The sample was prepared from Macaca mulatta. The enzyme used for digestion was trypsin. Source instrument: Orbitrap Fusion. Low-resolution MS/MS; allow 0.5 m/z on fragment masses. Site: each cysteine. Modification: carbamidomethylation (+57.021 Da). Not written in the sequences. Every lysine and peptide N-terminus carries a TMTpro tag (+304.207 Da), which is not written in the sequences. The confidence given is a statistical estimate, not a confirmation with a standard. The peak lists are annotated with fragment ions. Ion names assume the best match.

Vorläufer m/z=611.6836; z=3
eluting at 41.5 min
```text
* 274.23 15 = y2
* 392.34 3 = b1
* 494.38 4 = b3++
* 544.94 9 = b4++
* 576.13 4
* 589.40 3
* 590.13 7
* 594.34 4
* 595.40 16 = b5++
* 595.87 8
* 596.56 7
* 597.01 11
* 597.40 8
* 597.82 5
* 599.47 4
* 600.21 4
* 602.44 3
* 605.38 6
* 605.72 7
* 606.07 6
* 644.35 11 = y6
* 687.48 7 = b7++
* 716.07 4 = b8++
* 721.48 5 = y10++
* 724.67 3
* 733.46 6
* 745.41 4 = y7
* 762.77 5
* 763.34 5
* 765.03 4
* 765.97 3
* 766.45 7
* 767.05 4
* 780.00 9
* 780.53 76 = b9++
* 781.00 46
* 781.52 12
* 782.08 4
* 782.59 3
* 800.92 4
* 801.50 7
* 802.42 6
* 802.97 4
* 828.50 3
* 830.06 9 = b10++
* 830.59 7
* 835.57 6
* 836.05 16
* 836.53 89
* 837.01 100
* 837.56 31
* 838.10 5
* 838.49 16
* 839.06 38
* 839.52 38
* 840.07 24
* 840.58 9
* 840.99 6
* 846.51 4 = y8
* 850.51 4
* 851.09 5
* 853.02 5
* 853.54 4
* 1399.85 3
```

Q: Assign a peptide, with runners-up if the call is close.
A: SKYTTPSGEVR (99%)

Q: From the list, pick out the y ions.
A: y2, y6, y7, y8 and y10.

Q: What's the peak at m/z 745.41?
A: m/z 745.41, ion y7, the last 7 residues (TPSGEVR), charge 1+.

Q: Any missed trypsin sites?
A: Cleavage was missed after K2, for a total of 1.